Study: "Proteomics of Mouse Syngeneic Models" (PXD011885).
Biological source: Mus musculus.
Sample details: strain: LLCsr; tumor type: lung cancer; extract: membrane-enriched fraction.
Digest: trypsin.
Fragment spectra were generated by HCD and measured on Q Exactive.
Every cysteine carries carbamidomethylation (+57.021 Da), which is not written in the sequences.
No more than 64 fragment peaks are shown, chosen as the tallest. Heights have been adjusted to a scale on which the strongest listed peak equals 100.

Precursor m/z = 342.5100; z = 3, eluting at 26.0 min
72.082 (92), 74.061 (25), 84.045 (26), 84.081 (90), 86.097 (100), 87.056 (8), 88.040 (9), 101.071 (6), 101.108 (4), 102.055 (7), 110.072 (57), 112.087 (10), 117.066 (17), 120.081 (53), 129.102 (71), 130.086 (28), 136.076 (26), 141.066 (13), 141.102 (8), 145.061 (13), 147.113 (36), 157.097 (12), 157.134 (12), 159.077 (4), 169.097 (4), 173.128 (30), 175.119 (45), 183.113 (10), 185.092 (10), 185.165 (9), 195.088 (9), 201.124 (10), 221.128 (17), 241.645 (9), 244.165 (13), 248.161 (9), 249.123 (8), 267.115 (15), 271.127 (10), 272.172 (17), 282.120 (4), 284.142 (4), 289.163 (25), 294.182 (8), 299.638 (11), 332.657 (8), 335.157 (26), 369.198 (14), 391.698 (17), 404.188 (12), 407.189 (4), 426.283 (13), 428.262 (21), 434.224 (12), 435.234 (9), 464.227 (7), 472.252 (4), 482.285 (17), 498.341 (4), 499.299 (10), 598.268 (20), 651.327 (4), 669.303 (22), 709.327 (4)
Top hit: SGVLAGHDNR (confidence 0.99)
Mass error: +3.1 ppm | Matched intensity: 40% | Bond coverage: 8 of 9 | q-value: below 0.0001 | From protein: Guanine nucleotide-binding protein subunit beta-4 (Gnb4, P29387) | Organism: Mus musculus | Neutral mass: 1024.508 Da
Annotation: y_1 = 175.12; y_2 = 289.16; y_3 = 404.19; y_4^2+ = 271.13; y_5 = 598.27; y_5^2+ = 299.64; y_6 = 669.30; y_6^2+ = 335.16; y_7^2+ = 391.70; b_2 = 145.06; a_2 = 117.07; imm. V = 72.08; imm. L/I = 86.10; imm. N = 87.06; imm. D = 88.04; imm. H = 110.07; imm. R-NH3 = 112.09